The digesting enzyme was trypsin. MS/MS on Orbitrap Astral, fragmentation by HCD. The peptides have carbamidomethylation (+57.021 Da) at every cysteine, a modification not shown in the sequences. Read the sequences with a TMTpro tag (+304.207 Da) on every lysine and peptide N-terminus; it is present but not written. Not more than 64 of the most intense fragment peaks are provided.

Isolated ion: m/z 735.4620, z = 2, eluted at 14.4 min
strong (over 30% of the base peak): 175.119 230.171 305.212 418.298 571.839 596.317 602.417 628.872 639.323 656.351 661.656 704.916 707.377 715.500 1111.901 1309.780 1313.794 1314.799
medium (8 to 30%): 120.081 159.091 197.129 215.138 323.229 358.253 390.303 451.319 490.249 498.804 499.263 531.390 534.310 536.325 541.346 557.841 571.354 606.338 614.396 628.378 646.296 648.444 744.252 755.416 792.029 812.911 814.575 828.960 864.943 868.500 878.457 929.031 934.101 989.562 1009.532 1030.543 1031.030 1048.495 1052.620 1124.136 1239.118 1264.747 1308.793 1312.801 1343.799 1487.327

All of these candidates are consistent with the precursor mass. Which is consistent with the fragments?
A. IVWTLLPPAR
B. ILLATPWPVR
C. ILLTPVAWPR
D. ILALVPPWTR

D fits best. Count of matched b and y ions: 3 for A, 6 for B, 4 for C and 9 for D.

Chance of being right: 99%
What each peak is:
175.119,y1
656.351,y5
755.416,y6
868.500,y7
1052.620,y9
418.298,b1
602.417,b3
715.500,b4
814.575,b5
639.323,y5-NH3
390.303,a1
159.091,W immonium
305.212,whole tag